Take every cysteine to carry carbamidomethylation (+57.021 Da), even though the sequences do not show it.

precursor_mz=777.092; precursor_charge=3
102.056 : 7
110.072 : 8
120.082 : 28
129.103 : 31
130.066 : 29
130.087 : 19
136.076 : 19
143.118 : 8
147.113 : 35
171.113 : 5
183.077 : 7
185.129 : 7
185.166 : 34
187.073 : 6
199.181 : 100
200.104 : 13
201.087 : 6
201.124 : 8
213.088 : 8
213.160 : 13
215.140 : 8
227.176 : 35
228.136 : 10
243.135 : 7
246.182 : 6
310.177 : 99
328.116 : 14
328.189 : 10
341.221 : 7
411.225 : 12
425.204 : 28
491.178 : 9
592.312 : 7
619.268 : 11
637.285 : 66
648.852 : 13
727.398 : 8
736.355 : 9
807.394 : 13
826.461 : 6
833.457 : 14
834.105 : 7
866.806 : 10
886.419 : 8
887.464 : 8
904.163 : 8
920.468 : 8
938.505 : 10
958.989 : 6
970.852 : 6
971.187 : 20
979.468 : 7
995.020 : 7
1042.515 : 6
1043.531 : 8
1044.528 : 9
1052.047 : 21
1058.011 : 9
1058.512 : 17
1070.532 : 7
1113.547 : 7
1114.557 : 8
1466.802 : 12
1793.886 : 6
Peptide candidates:
* IINNTENLVRELLAVPDN[Deamidated]YK [high, 99%]
Modifications: deamidation on N18; Elemental formula: C103H169N27O34; Explained intensity: 66%; Source protein: Phosphoserine aminotransferase (PSAT1, Q9Y617); Residues whose order the peaks leave open: N4-E11, P16-D17
Matched peaks:
102.056 → Imm-E
129.103 → y_1-H2O
130.087 → y_1-NH3
136.076 → Imm-Y
143.118 → AV-CO internal
147.113 → y_1
171.113 → AV internal
185.129 → LA internal
185.166 → LV-CO internal
199.181 → a_2
213.088 → PD internal
213.160 → LV internal
215.140 → EL-CO internal
227.176 → b_2
228.136 → IN internal
243.135 → EL internal
310.177 → y_2
328.116 → PDN[Deamidated] internal
341.221 → b_3
425.204 → y_3
491.178 → PDN[Deamidated]Y internal
619.268 → y_5-H2O
637.285 → y_5
648.852 → b_11²⁺
736.355 → y_6
807.394 → y_7
920.468 → y_8
995.020 → y_17²⁺
1043.531 → y_18-NH3²⁺
1052.047 → y_18²⁺

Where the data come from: The biological source of the sample is Homo sapiens. Experimental condition: method: Q Exactive, LC-MS/MS. Protein cleavage by trypsin. Fragmentation technique: HCD.